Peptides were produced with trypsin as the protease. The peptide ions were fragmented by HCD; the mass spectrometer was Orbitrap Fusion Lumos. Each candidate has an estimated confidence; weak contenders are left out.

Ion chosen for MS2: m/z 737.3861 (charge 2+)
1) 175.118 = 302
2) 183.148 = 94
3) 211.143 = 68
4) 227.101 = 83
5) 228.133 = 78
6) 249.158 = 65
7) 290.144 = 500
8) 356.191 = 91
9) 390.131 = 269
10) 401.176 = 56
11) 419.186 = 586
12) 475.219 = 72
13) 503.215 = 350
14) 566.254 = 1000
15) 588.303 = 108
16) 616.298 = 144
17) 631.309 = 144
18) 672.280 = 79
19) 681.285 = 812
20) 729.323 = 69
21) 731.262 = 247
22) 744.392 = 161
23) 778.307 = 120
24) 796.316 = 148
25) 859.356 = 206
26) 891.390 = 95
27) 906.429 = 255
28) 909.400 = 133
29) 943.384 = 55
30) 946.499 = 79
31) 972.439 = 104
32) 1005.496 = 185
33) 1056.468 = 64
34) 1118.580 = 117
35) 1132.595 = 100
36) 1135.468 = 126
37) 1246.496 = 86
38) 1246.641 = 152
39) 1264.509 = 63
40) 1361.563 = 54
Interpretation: VQQLVSEC(+57.02)IELR
Certainty: 90%
Other candidates: none
Modified residues: carbamidomethylation on C8 | Monoisotopic mass: 1472.7657 Da | Mass error: -5.5 ppm | Precursor neutral mass: 1472.758 Da
Peak identities:
175.12	y1
906.43	y7
1005.50	y8
1246.64	y10
1118.58	y9
356.19	b3
228.13	b2